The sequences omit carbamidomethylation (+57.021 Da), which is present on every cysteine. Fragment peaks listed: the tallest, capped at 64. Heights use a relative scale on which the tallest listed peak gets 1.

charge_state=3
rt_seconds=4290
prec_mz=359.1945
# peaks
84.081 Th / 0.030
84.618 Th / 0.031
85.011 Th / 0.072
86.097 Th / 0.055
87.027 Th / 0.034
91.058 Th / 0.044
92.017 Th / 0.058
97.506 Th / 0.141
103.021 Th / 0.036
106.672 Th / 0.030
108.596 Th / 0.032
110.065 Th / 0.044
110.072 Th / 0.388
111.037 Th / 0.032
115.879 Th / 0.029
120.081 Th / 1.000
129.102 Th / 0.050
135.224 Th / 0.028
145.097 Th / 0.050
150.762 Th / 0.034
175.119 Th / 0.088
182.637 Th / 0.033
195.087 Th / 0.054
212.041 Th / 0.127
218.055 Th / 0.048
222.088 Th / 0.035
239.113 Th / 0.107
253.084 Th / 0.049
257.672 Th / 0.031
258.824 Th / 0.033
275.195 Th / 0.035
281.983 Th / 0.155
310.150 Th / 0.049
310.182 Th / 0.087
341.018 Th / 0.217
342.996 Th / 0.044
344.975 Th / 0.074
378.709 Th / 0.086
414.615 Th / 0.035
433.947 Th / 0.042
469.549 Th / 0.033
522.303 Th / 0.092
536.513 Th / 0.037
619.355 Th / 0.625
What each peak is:
mz,ion
175.119,y1
522.303,y4
619.355,y5
310.182,y5^2
378.709,y6^2
239.113,int. TH
310.150,int. ATH
86.097,imm. L/I
110.072,imm. H
120.081,imm. F
First choice: FATHPSFLR, 95%
Modifications: none; Calculated mass: 1074.5611 Da; Precursor error: +0.6 ppm; Share of listed intensity explained: 58%; Backbone bonds with an ion: 4 of 8; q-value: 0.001; Neutral mass: 1074.562 Da; Stretches of unproven order: F1-T3, S6-L8

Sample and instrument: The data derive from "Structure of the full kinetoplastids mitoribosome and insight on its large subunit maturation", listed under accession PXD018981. Species listed for the study: Leishmania tarentolae and Trypanosoma cruzi cruzi. Protein digestion was performed with trypsin. Mass spectrometer used: Q Exactive.